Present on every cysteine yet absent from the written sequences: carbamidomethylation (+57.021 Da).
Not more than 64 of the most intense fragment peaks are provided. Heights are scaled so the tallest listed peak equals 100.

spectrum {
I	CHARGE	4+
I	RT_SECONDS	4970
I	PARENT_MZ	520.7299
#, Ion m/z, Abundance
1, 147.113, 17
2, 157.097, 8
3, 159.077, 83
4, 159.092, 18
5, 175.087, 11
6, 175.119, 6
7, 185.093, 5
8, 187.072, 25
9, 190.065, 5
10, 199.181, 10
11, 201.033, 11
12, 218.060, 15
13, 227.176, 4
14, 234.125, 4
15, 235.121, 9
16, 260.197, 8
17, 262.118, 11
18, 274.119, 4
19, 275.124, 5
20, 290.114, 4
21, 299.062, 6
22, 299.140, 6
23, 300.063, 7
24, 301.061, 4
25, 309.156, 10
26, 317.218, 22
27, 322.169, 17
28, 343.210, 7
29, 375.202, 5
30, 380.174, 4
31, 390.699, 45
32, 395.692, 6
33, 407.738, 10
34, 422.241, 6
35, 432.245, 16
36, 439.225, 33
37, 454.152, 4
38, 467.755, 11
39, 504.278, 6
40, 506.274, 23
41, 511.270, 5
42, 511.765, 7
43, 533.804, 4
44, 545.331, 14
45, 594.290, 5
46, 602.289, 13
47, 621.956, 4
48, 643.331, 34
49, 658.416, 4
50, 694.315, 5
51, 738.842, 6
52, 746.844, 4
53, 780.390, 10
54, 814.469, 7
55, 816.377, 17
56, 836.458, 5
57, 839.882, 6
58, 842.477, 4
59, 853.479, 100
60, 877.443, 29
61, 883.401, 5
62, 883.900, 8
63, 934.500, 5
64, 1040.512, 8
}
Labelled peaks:
175.119: y1
343.210: y3
506.274: y4
643.331: y5
322.169: y5++
780.390: y6
390.699: y6++
877.443: y7
439.225: y7++
1040.512: y8
602.289: y9++
746.844: y11++
839.882: y12++
883.401: y13++
218.060: b2
190.065: a2
159.092: Imm-W
883.900: y13++ isotope
Candidates:
#1 GCPSWSW(+15.99)YYPHHYAPR	possible, 40%
#2 GCPSW(+15.99)SWYYPHHYAPR	unlikely, 30%
These differ only in where the modification sits.
Precursor neutral mass: 2078.890 Da

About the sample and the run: This sample is of Saccharomyces cerevisiae origin. Recorded for this sample: treatment: anti-FLAG pull-down (bait Xrn1-FLAG); extract: SDS-PAGE in-gel tryptic digest. The proteins had been digested by trypsin. These are HCD spectra acquired on Q Exactive.